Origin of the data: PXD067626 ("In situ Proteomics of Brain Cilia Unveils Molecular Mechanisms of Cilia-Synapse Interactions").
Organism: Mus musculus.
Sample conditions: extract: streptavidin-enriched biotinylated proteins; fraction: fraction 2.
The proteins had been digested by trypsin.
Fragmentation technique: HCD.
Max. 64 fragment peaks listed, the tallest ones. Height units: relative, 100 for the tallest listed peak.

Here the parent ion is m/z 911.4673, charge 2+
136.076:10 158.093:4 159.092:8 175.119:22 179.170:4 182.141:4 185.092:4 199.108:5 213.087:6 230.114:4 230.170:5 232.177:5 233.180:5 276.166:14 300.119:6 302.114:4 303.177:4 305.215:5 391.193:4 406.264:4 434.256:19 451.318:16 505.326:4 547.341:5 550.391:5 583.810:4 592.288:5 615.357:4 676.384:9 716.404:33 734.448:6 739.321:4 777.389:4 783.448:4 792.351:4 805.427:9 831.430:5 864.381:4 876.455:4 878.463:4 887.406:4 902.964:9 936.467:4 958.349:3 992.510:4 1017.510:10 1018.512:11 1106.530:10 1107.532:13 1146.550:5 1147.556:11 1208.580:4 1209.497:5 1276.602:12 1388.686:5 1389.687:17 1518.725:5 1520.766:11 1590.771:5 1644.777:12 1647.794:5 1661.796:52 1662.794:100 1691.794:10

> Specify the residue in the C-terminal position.
Arginine, written R.

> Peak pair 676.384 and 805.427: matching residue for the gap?
The observed gap, 129.043, agrees with the residue mass of glutamate (E), 129.043.

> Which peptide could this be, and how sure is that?
(tmtpro)-ELEEWDTQLAQR - secure

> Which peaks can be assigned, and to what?
y1-NH3 158.093
imm. W 159.092
y1 175.119
y2 303.177
tag ion 305.215
a1 406.264
b1 434.256
b2 547.341
y5 615.357
b3 676.384
y6 716.404
b4 805.427
y7 831.430
y8 1017.510
y8 isotope 1018.512
b6 1106.530
b6 isotope 1107.532
y9 1146.550
y11 1388.686

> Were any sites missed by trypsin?
No.

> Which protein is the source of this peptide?
Ubiquitin carboxyl-terminal hydrolase 25 (Usp25, P57080), residues 700 to 711.